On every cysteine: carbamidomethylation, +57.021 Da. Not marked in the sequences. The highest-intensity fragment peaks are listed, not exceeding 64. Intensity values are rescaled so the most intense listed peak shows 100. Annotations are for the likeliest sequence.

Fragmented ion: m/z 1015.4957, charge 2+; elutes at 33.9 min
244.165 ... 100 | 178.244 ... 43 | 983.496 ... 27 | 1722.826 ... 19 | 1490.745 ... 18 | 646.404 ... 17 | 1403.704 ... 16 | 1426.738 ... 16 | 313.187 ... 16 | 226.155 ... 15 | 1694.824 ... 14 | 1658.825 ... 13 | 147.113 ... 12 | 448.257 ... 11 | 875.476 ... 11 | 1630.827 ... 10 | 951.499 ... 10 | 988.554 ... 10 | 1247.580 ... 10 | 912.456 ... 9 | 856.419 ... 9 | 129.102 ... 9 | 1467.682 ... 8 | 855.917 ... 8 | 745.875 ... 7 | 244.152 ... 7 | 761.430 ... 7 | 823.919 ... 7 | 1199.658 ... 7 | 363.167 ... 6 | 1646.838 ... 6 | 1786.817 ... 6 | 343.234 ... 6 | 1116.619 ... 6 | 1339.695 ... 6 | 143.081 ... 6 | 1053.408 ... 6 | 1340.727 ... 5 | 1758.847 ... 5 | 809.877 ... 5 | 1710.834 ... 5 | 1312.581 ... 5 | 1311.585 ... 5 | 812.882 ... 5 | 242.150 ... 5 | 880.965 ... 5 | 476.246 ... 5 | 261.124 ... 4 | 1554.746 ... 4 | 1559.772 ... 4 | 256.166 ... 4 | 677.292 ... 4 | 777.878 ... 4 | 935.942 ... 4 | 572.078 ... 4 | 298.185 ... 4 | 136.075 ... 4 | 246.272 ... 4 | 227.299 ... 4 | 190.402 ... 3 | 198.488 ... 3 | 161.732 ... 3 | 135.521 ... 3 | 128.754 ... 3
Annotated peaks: 147.113: y1 +K, 244.165: y2 +P, 343.234: y3 +V, 646.404: y5 +RF, 761.430: y6 +D, 875.476: y7 +N, 988.554: y8 +L, 1116.619: y9 +Q, 1554.746: y13, 777.878: y13++, 143.081: b2 +AA, 256.166: b3 +I, 313.187: b4 +G, 476.246: b5 +Y, 1786.817: b16, 129.102: y1-H2O, 226.155: y2-H2O, 1199.658: y10-CH4SO, 1403.704: y12-CH4SO, 1490.745: y13-CH4SO, 745.875: y13-CH4SO++, 1710.834: y15-CH4SO, 935.942: y16-NH3++, 1722.826: b16-CH4SO, 448.257: a5, 983.496: p-CH4SO++, 242.150: int(AIG), 136.075: imm Y
Candidate peptides:
#1 AAIGYSGM(ox)M(ox)QLNDRFVPK - 0.99
PTMs: oxidation on M8 and oxidation on M9
Precursor error: +0.4 ppm
Share of listed intensity explained: 58%
Bond coverage: 12 of 17
Neutral mass: 2028.977 Da
Order taken from the database: S6-M9, R14-F15

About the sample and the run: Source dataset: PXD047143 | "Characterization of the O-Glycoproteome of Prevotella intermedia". This one is from Prevotella intermedia ATCC 25611 = DSM 20706. Digestion: trypsin. Measured on Orbitrap Fusion Lumos.